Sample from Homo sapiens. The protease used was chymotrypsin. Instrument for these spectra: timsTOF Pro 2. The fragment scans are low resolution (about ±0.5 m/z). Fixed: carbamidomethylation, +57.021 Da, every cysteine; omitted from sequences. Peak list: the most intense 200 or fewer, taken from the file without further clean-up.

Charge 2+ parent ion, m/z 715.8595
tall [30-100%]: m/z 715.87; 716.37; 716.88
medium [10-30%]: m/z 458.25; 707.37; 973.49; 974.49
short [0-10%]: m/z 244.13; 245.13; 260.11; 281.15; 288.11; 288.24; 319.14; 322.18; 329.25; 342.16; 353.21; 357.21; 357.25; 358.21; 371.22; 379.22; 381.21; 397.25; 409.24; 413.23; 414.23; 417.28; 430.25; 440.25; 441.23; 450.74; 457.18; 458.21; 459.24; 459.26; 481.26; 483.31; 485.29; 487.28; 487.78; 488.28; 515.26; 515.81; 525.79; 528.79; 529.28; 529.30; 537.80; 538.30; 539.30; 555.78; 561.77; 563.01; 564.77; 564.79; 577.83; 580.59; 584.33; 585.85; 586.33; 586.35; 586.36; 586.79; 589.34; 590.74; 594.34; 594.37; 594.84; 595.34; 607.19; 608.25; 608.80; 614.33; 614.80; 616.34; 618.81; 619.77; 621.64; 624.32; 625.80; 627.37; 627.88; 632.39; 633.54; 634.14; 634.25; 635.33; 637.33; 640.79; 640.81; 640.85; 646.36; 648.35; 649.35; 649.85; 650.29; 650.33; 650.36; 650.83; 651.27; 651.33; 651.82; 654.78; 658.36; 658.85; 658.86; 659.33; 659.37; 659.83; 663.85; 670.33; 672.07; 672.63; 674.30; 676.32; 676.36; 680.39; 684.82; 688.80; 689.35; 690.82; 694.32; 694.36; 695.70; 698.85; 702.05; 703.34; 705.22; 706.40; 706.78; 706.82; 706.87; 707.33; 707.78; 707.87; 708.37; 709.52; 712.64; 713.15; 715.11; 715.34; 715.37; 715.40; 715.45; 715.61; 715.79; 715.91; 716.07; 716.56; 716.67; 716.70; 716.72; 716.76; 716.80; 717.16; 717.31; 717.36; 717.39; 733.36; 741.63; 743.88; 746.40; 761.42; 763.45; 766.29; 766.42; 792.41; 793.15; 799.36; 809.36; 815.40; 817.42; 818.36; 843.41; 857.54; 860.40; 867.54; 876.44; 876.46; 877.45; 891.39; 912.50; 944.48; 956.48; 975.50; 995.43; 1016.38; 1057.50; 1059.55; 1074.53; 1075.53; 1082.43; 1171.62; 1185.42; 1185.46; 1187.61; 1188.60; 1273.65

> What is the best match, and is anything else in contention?
- DQLTPDESKERL (99%)

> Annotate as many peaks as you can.
973.49 is y8 | 974.49 is y8 iso1 | 458.25 is b4 | 487.28 is y8++ | 357.21 is b3 | 1074.53 is y9 | 706.87 is precursor-H2O++ | 594.34 is y10++ | 538.30 is b5-NH3 | 244.13 is b2 | 658.36 is y11++ | 1075.53 is y9 iso1 | 650.36 is b11++ | 440.25 is b4-H2O | 1187.61 is y10 | 632.39 is y5 | 956.48 is y8-NH3 | 876.44 is y7 | 761.42 is y6 | 288.24 is y2 | 1188.60 is y10 iso1 | 799.36 is b7 | 539.30 is b5-NH3 iso1 | 430.25 is a4 | 417.28 is y3 | 459.24 is b4 iso1 | 633.54 is y5 iso1 | 670.33 is b6

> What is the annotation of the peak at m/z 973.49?
It is y8 at m/z 973.49: the last 8 residues (PDESKERL), charge 1+.

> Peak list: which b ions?
b2, b3, b4, b6, b7 and b11.